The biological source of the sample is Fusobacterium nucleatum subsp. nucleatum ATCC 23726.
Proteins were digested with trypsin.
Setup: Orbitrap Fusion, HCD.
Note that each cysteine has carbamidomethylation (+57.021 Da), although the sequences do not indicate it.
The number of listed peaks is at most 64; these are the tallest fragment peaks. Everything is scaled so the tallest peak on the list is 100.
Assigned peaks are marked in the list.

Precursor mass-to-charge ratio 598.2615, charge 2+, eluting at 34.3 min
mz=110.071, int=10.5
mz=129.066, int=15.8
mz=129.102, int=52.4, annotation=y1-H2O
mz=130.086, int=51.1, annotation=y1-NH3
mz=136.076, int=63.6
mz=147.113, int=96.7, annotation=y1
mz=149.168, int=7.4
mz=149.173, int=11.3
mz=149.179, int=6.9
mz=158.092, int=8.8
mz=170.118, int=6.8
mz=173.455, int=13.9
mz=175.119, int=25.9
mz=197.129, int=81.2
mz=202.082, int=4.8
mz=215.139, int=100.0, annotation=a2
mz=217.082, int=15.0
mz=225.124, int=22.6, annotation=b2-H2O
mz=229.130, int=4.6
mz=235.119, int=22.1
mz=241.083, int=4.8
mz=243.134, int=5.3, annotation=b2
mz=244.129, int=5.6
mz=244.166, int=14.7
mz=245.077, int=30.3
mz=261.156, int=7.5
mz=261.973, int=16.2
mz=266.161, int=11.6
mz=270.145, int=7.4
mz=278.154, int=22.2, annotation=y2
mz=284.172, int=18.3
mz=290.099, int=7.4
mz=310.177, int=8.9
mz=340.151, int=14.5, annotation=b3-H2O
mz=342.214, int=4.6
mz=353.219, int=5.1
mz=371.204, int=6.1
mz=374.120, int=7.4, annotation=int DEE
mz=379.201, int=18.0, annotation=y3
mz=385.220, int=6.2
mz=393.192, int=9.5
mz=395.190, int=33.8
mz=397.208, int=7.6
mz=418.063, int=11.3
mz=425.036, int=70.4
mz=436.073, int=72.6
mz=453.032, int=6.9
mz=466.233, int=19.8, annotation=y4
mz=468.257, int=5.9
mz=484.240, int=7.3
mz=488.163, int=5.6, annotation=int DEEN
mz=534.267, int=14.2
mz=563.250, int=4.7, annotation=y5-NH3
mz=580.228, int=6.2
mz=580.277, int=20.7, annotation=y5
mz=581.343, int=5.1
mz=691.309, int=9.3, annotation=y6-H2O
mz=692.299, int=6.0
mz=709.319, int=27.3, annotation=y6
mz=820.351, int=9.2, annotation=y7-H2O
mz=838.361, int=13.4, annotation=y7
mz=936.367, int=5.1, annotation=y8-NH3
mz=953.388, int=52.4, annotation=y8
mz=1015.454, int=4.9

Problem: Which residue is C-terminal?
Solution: That is lysine (K).

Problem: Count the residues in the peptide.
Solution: The peptide is 10 residues long.

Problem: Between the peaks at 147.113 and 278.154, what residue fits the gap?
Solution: For a gap of 131.041, the match is methionine (M), with residue mass 131.040.

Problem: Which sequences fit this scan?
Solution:
1. EIDEENSTMK, probability 99%

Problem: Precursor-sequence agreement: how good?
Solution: By calculation the m/z is 598.2610, which means an error of +0.8 ppm.

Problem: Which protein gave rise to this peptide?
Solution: Autotransporter beta-domain protein (HMPREF0397_0488, D5RBA3), residues 311 to 320.

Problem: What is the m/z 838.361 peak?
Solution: Ion y7 is the peak at m/z 838.361: the last 7 residues (EENSTMK), charge 1+.